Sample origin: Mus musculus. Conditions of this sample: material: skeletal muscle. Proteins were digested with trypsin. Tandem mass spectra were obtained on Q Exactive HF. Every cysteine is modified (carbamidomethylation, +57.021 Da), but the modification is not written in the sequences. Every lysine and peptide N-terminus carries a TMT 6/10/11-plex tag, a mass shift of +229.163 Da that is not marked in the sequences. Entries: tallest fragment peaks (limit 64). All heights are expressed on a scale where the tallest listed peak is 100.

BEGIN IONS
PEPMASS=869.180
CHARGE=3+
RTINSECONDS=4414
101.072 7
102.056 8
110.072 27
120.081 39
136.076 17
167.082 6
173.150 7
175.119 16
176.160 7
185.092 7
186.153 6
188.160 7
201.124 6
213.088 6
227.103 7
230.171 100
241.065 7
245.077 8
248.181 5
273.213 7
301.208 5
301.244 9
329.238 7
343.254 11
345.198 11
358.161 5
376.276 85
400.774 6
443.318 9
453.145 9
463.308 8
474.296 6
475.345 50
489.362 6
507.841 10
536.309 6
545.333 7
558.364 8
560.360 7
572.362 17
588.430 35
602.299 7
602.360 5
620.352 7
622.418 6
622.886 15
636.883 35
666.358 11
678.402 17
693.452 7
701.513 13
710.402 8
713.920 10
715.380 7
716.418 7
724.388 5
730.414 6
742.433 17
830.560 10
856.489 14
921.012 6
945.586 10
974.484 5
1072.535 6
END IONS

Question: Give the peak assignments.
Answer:
mz,ion
376.276,y1 +K
475.345,y2 +V
588.430,y3 +I
701.513,y4 +I
830.560,y5 +E
945.586,y6 +D
329.238,b1 +V
400.774,b3(2+) +KN
507.841,b5(2+) +LT
572.362,b6(2+) +E
636.883,b7(2+) +E
710.402,b8(2+) +M(ox)
301.244,a1
358.161,internal LDE
102.056,immonium E
230.171,tag ion

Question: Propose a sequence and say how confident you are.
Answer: VKNLTEEM(ox)AGLDEIIVK [99%]
Another precursor seems to contribute: LMAGQEDSNGCINYEAFVK, charge 3, m/z 868.77; its peaks: b2 474.296, b3 545.333, y3 622.418, y4 693.452, b5 730.414, b7 974.484